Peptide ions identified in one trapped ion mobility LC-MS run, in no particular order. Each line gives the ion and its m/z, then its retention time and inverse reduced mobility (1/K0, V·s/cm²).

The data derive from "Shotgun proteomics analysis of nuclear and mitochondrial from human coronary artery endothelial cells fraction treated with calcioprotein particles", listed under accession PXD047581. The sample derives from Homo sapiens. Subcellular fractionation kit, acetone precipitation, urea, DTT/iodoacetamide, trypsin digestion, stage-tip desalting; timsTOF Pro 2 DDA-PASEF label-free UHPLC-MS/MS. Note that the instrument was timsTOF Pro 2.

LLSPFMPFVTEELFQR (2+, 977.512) RT 53.1 min; 1/K0 = 1.168
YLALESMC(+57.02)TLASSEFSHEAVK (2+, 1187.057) RT 42.7 min; 1/K0 = 1.337
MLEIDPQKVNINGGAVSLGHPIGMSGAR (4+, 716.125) RT 39.1 min; 1/K0 = 1.019
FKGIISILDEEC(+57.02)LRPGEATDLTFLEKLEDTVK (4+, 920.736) RT 51.3 min; 1/K0 = 1.136
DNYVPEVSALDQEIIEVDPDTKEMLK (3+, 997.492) RT 49.6 min; 1/K0 = 1.125
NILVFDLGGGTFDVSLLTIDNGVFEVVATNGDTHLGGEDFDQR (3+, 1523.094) RT 54.4 min; 1/K0 = 1.248
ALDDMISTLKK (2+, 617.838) RT 26.9 min; 1/K0 = 0.926
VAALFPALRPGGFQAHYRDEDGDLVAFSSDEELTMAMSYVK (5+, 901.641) RT 50.3 min; 1/K0 = 1.099
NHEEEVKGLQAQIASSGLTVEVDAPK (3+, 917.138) RT 33.2 min; 1/K0 = 1.079
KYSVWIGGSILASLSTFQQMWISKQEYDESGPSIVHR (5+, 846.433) RT 52.3 min; 1/K0 = 1.055
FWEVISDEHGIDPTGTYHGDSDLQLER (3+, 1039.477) RT 39.9 min; 1/K0 = 1.099